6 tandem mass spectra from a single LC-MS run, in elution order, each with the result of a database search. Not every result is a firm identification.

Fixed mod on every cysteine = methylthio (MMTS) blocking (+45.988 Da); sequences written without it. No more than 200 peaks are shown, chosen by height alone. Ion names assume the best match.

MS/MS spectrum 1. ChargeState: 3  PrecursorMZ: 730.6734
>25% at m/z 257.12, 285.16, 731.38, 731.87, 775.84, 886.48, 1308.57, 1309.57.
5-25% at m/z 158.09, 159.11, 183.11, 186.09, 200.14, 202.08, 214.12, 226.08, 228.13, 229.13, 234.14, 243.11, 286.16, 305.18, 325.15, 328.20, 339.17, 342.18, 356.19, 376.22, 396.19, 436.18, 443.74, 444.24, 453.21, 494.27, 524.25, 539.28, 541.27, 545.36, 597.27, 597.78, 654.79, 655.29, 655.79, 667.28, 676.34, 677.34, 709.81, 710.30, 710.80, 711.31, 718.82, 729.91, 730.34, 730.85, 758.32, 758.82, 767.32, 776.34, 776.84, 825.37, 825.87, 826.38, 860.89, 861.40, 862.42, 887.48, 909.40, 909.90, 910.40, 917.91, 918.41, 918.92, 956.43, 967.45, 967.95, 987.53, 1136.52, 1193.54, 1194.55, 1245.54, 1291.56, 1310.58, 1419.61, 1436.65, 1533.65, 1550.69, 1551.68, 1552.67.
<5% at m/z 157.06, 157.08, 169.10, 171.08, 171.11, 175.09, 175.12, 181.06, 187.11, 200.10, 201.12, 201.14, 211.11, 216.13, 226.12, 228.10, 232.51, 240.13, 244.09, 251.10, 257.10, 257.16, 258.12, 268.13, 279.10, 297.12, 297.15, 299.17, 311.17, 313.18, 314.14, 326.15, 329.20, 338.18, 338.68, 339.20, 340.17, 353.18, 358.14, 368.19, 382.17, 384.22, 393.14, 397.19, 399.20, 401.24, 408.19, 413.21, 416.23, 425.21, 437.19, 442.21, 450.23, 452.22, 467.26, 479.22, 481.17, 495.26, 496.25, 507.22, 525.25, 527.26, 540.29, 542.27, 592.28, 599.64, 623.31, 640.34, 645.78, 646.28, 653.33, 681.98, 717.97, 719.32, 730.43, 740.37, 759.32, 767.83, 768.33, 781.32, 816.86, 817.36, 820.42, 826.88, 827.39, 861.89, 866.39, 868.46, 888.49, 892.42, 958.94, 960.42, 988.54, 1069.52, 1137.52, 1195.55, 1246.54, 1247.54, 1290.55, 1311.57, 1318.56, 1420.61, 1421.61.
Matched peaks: 234.14: y2, 305.18: y3, 376.22: y4, 539.28: y5, 676.34: y6, 338.68: y6++, 886.48: y8, 443.74: y8++, 987.53: y9, 494.27: y9++, 1136.52: y10, 1193.54: y11, 597.27: y11++, 1308.57: y12, 654.79: y12++, 718.82: y13++, 775.84: y14++, 825.37: y15++, 860.89: y16++, 917.91: y17++, 967.45: y18++, 257.12: b3, 356.19: b4, 541.27: b6, 640.34: b7, 216.13: y2-H2O, 868.46: y8-H2O, 1290.55: y12-H2O, 645.78: y12-H2O++, 1419.61: y13-NH3, 709.81: y13-H2O++, 710.30: y13-NH3++, 1533.65: y14-NH3, 767.32: y14-NH3++, 816.86: y15-NH3++, 909.40: y17-NH3++, 958.94: y18-NH3++, 338.18: b4-H2O, 339.17: b4-NH3, 452.22: b5-H2O, 453.21: b5-NH3, 524.25: b6-NH3, 623.31: b7-NH3, 817.36: b16-H2O++, 229.13: a3, 328.20: a4, 158.09: int NA-CO, 171.11: int AV, 186.09: int NA, 200.10: int AQ, 200.14: int QV-CO, 214.12: int VN, 228.13: int QV, 243.11: int NQ, 244.09: int QN[Deamidated], 285.16: int VNA, 299.17: int AQV, 342.18: int QVN, 358.14: int NQN[Deamidated], 384.22: int VNAV, 399.20: int NAVN, 413.21: int AQVN, 201.14: int QV-CO iso1, 258.12: b3 iso1, 286.16: int VNA iso1, 329.20: a4 iso1, 340.17: b4-NH3 iso1, 444.24: y8++ iso1, 525.25: b6-NH3 iso1, 540.29: y5 iso1, 542.27: b6 iso1, 597.78: y11++ iso1, 646.28: y12-H2O++ iso1, 655.29: y12++ iso1, 655.79: y12++ iso2, 677.34: y6 iso1, 710.80: y13-NH3++ iso1, 711.31: y13-NH3++ iso2, 719.32: y13++ iso1, 767.83: y14-NH3++ iso1, 768.33: y14-NH3++ iso2, 776.34: y14++ iso1, 776.84: y14++ iso2, 825.87: y15++ iso1, 826.38: y15++ iso2, 826.88: y15++ iso3, 861.40: y16++ iso1, 887.48: y8 iso1, 888.49: y8 iso2, 909.90: y17-NH3++ iso1, 910.40: y17-NH3++ iso2, 918.41: y17++ iso1, 918.92: y17++ iso2, 967.95: y18++ iso1, 1137.52: y10 iso1, 1194.55: y11 iso1, 1195.55: y11 iso2, 1309.57: y12 iso1, 1310.58: y12 iso2, 1420.61: y13-NH3 iso1, 1421.61: y13-NH3 iso2
Top candidate: GAQVNAVNQN[Deamidated]GCTPLHYAASK
Probability: 0.99
Lower-ranked matches: n/a
Modifications: deamidation on N10; Calculated monoisotopic mass: 2188.9994 Da; Protein match: 26S proteasome non-ATPase regulatory subunit 10 (PSMD10, O75832); Observed mass: 2188.998 Da; Order taken from the database: G1-Q3, P14-L15, S20-K21

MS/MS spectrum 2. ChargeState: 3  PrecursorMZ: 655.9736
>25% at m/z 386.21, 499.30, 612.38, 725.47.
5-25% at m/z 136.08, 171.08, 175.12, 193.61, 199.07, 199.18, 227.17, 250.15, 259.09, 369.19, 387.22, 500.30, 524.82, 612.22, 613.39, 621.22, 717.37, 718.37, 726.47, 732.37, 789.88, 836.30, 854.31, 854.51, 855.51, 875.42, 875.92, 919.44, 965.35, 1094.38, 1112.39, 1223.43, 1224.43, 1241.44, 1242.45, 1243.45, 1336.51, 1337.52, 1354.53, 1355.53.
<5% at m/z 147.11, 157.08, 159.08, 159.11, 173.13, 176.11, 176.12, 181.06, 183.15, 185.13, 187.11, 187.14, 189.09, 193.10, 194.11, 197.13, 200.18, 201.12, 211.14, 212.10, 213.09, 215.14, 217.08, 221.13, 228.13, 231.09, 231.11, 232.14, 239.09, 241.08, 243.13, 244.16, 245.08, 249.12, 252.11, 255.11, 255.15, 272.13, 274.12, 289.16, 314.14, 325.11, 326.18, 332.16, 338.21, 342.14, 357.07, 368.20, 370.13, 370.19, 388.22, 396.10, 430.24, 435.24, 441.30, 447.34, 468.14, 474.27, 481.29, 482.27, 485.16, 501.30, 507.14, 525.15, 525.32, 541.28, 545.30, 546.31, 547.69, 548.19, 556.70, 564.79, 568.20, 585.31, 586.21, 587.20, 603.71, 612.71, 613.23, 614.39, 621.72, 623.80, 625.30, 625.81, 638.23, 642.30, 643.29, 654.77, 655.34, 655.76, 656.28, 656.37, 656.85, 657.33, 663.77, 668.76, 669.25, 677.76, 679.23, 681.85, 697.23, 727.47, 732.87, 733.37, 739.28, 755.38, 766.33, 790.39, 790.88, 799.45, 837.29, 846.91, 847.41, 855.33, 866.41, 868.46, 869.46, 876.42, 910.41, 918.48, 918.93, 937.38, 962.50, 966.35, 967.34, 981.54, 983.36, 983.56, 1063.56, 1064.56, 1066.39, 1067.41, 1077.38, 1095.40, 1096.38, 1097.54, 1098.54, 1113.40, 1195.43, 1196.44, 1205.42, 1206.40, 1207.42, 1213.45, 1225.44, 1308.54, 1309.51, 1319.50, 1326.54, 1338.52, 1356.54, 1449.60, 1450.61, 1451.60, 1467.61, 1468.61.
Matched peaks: 175.12: y1, 289.16: y2, 386.21: y3, 193.61: y3++, 499.30: y4, 250.15: y4++, 612.38: y5, 725.47: y6, 854.51: y7, 983.56: y8, 625.30: y10++, 681.85: y11++, 732.37: y12++, 789.88: y13++, 846.91: y14++, 875.42: y15++, 918.93: y16++, 217.08: b2, 854.31: b8, 983.36: b9, 1112.39: b10, 1241.44: b11, 1354.53: b12, 1467.61: b13, 272.13: y2-NH3, 368.20: y3-H2O, 369.19: y3-NH3, 481.29: y4-H2O, 482.27: y4-NH3, 866.41: y15-H2O++, 910.41: y16-NH3++, 199.07: b2-H2O, 370.13: b4-H2O, 485.16: b5-H2O, 586.21: b6-H2O, 587.20: b6-NH3, 836.30: b8-H2O, 837.29: b8-NH3, 965.35: b9-H2O, 1094.38: b10-H2O, 1223.43: b11-H2O, 1336.51: b12-H2O, 1449.60: b13-H2O, 189.09: a2, 1213.45: a11, 183.15: int LP-CO, 187.14: int TI-CO, 197.13: int TI-H2O, 199.18: int LI-CO, 211.14: int LP, 212.10: int PN, 215.14: int TI, 227.17: int LI, 241.08: int EE-H2O, 243.13: int EL, 259.09: int EE, 396.10: int D[Cation:Na]EE, 525.15: int D[Cation:Na]EEE, 176.12: y1 iso1, 194.11: y3++ iso1, 200.18: int LI-CO iso1, 370.19: y3-NH3 iso1, 387.22: y3 iso1, 388.22: y3 iso2, 500.30: y4 iso1, 501.30: y4 iso2, 613.39: y5 iso1, 614.39: y5 iso2, 726.47: y6 iso1, 727.47: y6 iso2, 732.87: y12++ iso1, 733.37: y12++ iso2, 790.39: y13++ iso1, 847.41: y14++ iso1, 855.51: y7 iso1, 875.92: y15++ iso1, 876.42: y15++ iso2, 919.44: y16++ iso1, 966.35: b9-H2O iso1, 1113.40: b10 iso1, 1224.43: b11-H2O iso1, 1225.44: b11-H2O iso2, 1242.45: b11 iso1, 1243.45: b11 iso2, 1337.52: b12-H2O iso1, 1338.52: b12-H2O iso2, 1355.53: b12 iso1, 1356.54: b12 iso2, 1450.61: b13-H2O iso1, 1451.60: b13-H2O iso2, 1468.61: b13 iso1
Top candidate: ESGNDTIDEEELILPNR, carrying a sodium ion in place of a proton (+21.982 Da) at an undetermined site
Probability: 0.90
Lower-ranked matches: n/a
Protein match: PHD finger protein 3 (PHF3, Q92576); Observed mass: 1964.899 Da

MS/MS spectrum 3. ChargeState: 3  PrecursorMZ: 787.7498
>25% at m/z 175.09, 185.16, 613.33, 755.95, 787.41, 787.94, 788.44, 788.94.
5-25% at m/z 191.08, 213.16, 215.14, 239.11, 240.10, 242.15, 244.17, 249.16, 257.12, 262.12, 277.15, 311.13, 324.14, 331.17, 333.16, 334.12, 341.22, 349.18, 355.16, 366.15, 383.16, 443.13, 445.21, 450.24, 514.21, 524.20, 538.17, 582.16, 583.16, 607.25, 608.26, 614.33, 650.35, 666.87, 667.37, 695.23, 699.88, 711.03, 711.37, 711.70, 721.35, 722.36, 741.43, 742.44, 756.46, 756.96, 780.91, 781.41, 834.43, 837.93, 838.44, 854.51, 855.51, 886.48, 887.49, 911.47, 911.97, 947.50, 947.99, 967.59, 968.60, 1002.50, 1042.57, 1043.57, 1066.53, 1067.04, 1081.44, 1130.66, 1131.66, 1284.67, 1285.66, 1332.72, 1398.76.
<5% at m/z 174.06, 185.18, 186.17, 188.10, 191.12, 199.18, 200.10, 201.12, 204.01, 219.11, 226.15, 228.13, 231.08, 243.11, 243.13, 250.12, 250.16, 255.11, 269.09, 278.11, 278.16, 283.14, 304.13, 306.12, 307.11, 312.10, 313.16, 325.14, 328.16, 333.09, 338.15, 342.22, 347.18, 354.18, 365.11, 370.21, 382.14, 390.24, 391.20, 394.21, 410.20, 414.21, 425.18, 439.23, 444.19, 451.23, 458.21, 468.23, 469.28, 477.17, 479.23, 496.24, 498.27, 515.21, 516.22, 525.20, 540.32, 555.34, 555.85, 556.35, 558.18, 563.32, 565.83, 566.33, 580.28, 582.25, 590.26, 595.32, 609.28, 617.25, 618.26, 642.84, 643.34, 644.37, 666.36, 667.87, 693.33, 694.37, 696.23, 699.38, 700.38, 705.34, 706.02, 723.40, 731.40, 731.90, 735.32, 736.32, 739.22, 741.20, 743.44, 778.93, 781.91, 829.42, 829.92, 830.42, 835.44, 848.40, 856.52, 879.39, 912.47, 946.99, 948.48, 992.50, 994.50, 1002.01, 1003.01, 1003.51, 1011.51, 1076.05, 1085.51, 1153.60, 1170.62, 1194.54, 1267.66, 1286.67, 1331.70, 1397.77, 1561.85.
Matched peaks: 349.18: y2, 450.24: y3, 563.32: y4, 650.35: y5, 394.21: y6++, 886.48: y7, 1042.57: y9, 1170.62: y10, 1284.67: y11, 642.84: y11++, 1397.77: y12, 699.38: y12++, 780.91: y13++, 837.93: y14++, 911.47: y15++, 946.99: y16++, 213.16: b2, 341.22: b3, 469.28: b4, 540.32: b5, 1153.60: y10-NH3, 1267.66: y11-NH3, 829.42: y14-NH3++, 1002.01: y17-H2O++, 1002.50: y17-NH3++, 1066.53: y18-NH3++, 947.50: b17-H2O++, 185.16: a2, 328.16: int QQA, 333.16: int AFN, 370.21: int LQQ, 391.20: int NYL, 425.18: int FNY, 439.23: int HSIT, 186.17: a2 iso1, 342.22: b3 iso1, 643.34: y11++ iso1, 699.88: y12++ iso1, 700.38: y12++ iso2, 781.41: y13++ iso1, 781.91: y13++ iso2, 838.44: y14++ iso1, 887.49: y7 iso1, 911.97: y15++ iso1, 1003.01: y17-NH3++ iso1, 1003.51: y17-NH3++ iso2, 1043.57: y9 iso1, 1067.04: y18-NH3++ iso1, 1285.66: y11 iso1, 1286.67: y11 iso2, 1398.76: y12 iso1
Top candidate: VLQQAFNYLNQGVVHSITW[Oxidation]K
Probability: 0.75
Lower-ranked matches: n/a
Observed mass: 2360.228 Da

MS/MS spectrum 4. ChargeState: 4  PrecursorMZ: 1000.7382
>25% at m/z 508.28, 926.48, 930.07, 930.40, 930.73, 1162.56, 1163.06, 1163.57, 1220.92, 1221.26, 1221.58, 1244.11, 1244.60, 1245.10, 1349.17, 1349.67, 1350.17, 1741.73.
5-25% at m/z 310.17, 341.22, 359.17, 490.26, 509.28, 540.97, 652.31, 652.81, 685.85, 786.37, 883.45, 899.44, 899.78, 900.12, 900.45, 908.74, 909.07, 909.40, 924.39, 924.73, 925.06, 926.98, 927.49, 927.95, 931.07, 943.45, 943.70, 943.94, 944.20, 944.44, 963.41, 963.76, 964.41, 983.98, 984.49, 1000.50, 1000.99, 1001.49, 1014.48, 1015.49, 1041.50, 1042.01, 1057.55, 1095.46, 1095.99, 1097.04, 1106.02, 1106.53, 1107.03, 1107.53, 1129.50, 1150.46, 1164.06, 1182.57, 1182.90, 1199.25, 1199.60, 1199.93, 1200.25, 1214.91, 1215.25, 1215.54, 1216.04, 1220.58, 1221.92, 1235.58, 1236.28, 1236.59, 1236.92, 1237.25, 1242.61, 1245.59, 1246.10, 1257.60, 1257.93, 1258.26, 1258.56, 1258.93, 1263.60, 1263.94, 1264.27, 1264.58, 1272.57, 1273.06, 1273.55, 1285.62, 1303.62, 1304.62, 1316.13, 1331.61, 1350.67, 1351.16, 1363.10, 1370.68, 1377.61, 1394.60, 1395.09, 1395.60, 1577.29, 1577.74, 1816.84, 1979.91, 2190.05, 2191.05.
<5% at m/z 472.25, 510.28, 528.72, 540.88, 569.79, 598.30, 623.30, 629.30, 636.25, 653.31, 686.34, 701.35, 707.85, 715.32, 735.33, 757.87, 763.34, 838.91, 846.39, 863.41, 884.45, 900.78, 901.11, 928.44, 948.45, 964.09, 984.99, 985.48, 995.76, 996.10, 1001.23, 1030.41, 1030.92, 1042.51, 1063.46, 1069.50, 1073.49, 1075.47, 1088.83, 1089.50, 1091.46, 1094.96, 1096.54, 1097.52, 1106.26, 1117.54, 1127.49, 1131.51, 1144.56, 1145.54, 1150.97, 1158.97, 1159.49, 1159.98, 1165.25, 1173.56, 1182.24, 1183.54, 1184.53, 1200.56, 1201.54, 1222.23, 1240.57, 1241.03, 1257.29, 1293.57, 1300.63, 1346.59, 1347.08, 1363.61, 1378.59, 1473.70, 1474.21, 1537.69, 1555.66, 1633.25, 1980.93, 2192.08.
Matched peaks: 310.17: y2, 508.28: y4, 623.30: y5, 786.37: y6, 899.44: y7, 1014.48: y8, 1129.50: y9, 1257.60: y10, 629.30: y10++, 1370.68: y11, 685.85: y11++, 983.98: y16++, 1041.50: y17++, 1106.02: y18++, 1162.56: y19++, 1244.11: y20++, 1300.63: y21++, 1349.17: y22++, 1182.24: y30+++, 1220.58: y31+++, 341.22: b3, 926.48: b9, 1303.62: b12, 652.31: b12++, 838.91: b15++, 490.26: y4-H2O, 1240.57: y10-NH3, 1097.52: y18-NH3++, 1235.58: y20-NH3++, 569.79: b11-H2O++, 1285.62: b12-H2O, 509.28: y4 iso1, 510.28: y4 iso2, 652.81: b12++ iso1, 653.31: b12++ iso2, 686.34: y11++ iso1, 927.49: b9 iso1, 984.49: y16++ iso1, 984.99: y16++ iso2, 1015.49: y8 iso1, 1042.01: y17++ iso1, 1042.51: y17++ iso2, 1106.53: y18++ iso1, 1107.03: y18++ iso2, 1107.53: y18++ iso3, 1163.06: y19++ iso1, 1163.57: y19++ iso2, 1182.57: y30+++ iso1, 1182.90: y30+++ iso2, 1220.92: y31+++ iso1, 1221.26: y31+++ iso2, 1221.58: y31+++ iso3, 1244.60: y20++ iso1, 1245.10: y20++ iso2, 1304.62: b12 iso1, 1349.67: y22++ iso1, 1350.17: y22++ iso2, 1350.67: y22++ iso3
Top candidate: VLQN[Deamidated]GGDKLETM[Oxidation]PLYLEDDIRPDIKDDIYDPTYK
Probability: 0.55
Lower-ranked matches: n/a
Observed mass: 3998.924 Da

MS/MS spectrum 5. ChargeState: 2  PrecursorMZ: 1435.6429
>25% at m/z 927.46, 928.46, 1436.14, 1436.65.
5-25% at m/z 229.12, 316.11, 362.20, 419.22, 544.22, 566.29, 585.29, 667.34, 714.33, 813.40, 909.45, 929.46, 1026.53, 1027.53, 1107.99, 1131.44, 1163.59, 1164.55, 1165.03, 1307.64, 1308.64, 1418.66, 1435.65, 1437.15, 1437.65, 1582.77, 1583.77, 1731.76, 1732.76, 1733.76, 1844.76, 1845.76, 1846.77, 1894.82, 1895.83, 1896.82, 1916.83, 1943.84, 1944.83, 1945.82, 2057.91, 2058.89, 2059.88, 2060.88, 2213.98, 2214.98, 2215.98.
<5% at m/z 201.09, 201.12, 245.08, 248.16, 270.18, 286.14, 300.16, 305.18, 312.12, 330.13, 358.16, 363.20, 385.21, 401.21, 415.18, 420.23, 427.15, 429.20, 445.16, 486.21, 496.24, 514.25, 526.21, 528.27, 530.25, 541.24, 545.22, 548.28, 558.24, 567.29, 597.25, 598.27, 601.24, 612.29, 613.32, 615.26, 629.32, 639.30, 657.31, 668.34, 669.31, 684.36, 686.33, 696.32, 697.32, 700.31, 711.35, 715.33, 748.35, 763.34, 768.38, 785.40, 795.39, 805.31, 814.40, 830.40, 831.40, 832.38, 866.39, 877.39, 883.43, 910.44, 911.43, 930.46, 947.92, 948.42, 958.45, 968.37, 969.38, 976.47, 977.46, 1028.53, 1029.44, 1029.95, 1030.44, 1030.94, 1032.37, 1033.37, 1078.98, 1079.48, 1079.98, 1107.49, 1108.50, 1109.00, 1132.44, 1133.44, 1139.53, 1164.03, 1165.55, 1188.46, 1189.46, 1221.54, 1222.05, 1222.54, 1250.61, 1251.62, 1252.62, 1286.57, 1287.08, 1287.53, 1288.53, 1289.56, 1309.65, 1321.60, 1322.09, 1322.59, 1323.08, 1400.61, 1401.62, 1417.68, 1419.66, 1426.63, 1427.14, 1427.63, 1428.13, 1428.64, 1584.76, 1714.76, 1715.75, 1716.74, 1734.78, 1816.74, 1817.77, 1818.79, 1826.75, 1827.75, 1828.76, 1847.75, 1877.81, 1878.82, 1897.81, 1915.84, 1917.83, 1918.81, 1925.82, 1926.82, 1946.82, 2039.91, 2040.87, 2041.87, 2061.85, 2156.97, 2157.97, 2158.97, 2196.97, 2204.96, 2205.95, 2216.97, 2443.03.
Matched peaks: 248.16: y2, 305.18: y3, 362.20: y4, 419.22: y5, 566.29: y6, 667.34: y7, 830.40: y8, 927.46: y9, 1164.03: y21++, 1321.60: y24++, 229.12: b2, 300.16: b3, 429.20: b4, 544.22: b5, 700.31: b7, 1943.84: b17, 2040.87: b18, 548.28: y6-H2O, 909.45: y9-H2O, 526.21: b5-H2O, 1107.49: b10-H2O, 1925.82: b17-H2O, 201.12: a2, 1915.84: a17, 1427.14: precursor-NH3++, 1435.65: precursor++, 312.12: int EAE-H2O, 316.11: int AED, 330.13: int EAE, 415.18: int AEDV, 445.16: int EAED, 363.20: y4 iso1, 420.23: y5 iso1, 567.29: y6 iso1, 668.34: y7 iso1, 831.40: y8 iso1, 910.44: y9-H2O iso1, 928.46: y9 iso1, 929.46: y9 iso2, 930.46: y9 iso3, 1108.50: b10-H2O iso1, 1436.14: precursor++ iso1, 1436.65: precursor++ iso2, 1437.15: precursor++ iso3, 1916.83: a17 iso1, 1917.83: a17 iso2, 1926.82: b17-H2O iso1, 1944.83: b17 iso1, 1945.82: b17 iso2, 1946.82: b17 iso3, 2041.87: b18 iso1
Top candidate: VEAEDVGVYYCAN[Deamidated]LQELPYTFGGGTK
Probability: 0.60
Lower-ranked matches: VEAEDVGVYYCANLQ[Deamidated]ELPYTFGGGTK, probability 0.20
Observed mass: 2869.271 Da

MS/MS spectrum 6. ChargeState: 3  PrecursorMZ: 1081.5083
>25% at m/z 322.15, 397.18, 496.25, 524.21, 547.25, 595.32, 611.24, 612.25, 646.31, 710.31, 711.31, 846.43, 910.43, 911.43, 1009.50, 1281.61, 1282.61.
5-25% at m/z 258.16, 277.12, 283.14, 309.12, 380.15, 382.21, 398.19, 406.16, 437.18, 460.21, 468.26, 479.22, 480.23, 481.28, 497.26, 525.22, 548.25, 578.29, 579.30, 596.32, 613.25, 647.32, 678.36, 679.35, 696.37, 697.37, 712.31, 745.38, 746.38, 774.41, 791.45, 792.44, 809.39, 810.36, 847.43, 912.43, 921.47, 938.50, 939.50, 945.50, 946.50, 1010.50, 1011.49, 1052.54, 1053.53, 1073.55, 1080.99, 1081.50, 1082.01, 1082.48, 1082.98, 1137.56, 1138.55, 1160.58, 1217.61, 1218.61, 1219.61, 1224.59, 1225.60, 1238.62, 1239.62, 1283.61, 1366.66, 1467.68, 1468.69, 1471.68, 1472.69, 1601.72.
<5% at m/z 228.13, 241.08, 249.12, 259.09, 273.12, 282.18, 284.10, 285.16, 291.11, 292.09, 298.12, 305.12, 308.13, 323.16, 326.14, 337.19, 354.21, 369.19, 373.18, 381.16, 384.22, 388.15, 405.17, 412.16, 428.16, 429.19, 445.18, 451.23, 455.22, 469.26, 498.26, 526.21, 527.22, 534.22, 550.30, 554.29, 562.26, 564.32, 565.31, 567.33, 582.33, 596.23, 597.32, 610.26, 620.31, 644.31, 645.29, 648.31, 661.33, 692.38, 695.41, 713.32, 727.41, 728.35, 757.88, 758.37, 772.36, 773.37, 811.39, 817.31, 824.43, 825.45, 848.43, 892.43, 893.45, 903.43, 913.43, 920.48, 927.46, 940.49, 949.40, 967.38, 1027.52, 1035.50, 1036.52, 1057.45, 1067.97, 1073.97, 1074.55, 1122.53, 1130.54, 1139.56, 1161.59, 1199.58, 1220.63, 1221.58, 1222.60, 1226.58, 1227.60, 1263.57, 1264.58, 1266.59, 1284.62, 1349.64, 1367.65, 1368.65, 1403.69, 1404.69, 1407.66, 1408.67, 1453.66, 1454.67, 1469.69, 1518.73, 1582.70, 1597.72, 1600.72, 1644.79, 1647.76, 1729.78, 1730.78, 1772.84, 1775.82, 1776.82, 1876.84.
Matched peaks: 322.15: y2, 437.18: y3, 524.21: y4, 611.24: y5, 710.31: y6, 809.39: y7, 910.43: y8, 1009.50: y9, 1137.56: y10, 1224.59: y11, 1281.61: y12, 1471.68: y13, 1600.72: y14, 1729.78: y15, 1876.84: y16, 326.14: b3, 397.18: b4, 496.25: b5, 595.32: b6, 696.37: b7, 938.50: b9, 1052.54: b10, 1238.62: b11, 1366.66: b12, 258.16: y2-CH4SO, 305.12: y2-NH3, 373.18: y3-CH4SO, 460.21: y4-CH4SO, 547.25: y5-CH4SO, 646.31: y6-CH4SO, 745.38: y7-CH4SO, 846.43: y8-CH4SO, 892.43: y8-H2O, 945.50: y9-CH4SO, 1217.61: y12-CH4SO, 1453.66: y13-H2O, 1582.70: y14-H2O, 308.13: b3-H2O, 309.12: b3-NH3, 380.15: b4-NH3, 479.22: b5-NH3, 578.29: b6-NH3, 678.36: b7-H2O, 679.35: b7-NH3, 791.45: b8-H2O, 920.48: b9-H2O, 921.47: b9-NH3, 1035.50: b10-NH3, 1221.58: b11-NH3, 1349.64: b12-NH3, 369.19: a4, 468.26: a5, 567.33: a6, 228.13: int QV, 241.08: int EE-H2O, 249.12: int FE-CO, 259.09: int EE, 273.12: int GSQ, 277.12: int FE, 283.14: int PNA, 285.16: int NAV, 382.21: int PNAV, 384.22: int NAVV, 388.15: int FEE-H2O, 405.17: int QFE, 406.16: int FEE, 429.19: int NWQ, 481.28: int PNAVV, 534.22: int QFEE, 582.33: int PNAVVT, 596.23: int FEEW[Trp->Kynurenin], 323.16: y2 iso1, 381.16: b4-NH3 iso1, 398.19: b4 iso1, 469.26: a5 iso1, 480.23: b5-NH3 iso1, 497.26: b5 iso1, 498.26: b5 iso2, 525.22: y4 iso1, 548.25: y5-CH4SO iso1, 579.30: b6-NH3 iso1, 596.32: b6 iso1, 597.32: b6 iso2, 612.25: y5 iso1, 613.25: y5 iso2, 647.32: y6-CH4SO iso1, 648.31: y6-CH4SO iso2, 697.37: b7 iso1, 711.31: y6 iso1, 712.31: y6 iso2, 713.32: y6 iso3, 746.38: y7-CH4SO iso1, 847.43: y8-CH4SO iso1, 848.43: y8-CH4SO iso2, 911.43: y8 iso1, 912.43: y8 iso2, 913.43: y8 iso3, 939.50: b9 iso1, 946.50: y9-CH4SO iso1, 1010.50: y9 iso1, 1138.55: y10 iso1, 1139.56: y10 iso2, 1218.61: y12-CH4SO iso1, 1219.61: y12-CH4SO iso2, 1225.60: y11 iso1, 1239.62: b11 iso1, 1282.61: y12 iso1, 1283.61: y12 iso2, 1284.62: y12 iso3, 1454.67: y13-H2O iso1, 1472.69: y13 iso1, 1601.72: y14 iso1, 1730.78: y15 iso1
Top candidate: NPNAVVTLENWQFEEW[Trp->Kynurenin]GSQVTVVSSDM[Oxidation]R
Probability: 0.90
Lower-ranked matches: n/a
Modifications: oxidation to kynurenine on W16 and oxidation on M27; Calculated monoisotopic mass: 3241.4986 Da; Protein match: Protein arginine N-methyltransferase 5 (PRMT5, O14744); Observed mass: 3241.503 Da; Order taken from the database: N1-N3, L8-E9, M27-R28

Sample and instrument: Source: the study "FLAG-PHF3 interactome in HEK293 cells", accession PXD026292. Derived from Homo sapiens. The sample: strain: HEK293T; material: cells (anti-FLAG immunoprecipitate); time: 48 h after transfection; extract: glycine eluate, trypsin digest. Protease: trypsin. Spectra were recorded on Q Exactive using HCD fragmentation.